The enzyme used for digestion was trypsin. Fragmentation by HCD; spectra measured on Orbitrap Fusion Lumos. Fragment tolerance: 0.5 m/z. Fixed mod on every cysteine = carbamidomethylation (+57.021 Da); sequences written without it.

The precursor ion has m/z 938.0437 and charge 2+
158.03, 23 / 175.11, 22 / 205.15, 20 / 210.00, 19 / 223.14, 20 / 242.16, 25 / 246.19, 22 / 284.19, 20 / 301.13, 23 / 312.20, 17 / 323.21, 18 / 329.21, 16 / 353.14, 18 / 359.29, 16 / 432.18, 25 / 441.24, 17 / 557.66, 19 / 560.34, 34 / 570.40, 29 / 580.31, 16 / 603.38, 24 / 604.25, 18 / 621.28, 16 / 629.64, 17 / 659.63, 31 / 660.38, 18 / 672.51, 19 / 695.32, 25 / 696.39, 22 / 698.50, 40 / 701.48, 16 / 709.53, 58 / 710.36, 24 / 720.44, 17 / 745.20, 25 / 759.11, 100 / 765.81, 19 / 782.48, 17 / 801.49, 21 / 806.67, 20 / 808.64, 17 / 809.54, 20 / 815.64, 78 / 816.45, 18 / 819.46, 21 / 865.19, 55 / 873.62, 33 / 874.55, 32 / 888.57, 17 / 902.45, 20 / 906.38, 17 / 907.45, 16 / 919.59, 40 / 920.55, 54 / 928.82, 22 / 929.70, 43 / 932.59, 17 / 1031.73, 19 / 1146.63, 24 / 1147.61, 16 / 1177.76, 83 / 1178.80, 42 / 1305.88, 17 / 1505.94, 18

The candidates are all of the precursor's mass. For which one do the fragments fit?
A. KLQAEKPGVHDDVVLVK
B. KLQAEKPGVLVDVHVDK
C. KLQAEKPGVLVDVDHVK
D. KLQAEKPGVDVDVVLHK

KLQAEKPGVHDDVVLVK (A). Matched b and y ions per candidate: 17 for A, 9 for B, 11 for C and 12 for D.

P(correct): 99%
Ion assignments: 242.16 = b2 | 246.19 = y2 | 359.29 = y3 | 441.24 = b4 | 570.40 = b5 | 672.51 = y6 | 698.50 = b6 | 709.53 = b13²⁺ | 759.11 = b14²⁺ | 808.64 = y15-H2O²⁺ | 815.64 = b15²⁺ | 865.19 = b16²⁺ or y16-H2O²⁺ | 1177.76 = y11 | 1178.80 = y11 M+1 | 1305.88 = y12 | 1505.94 = y14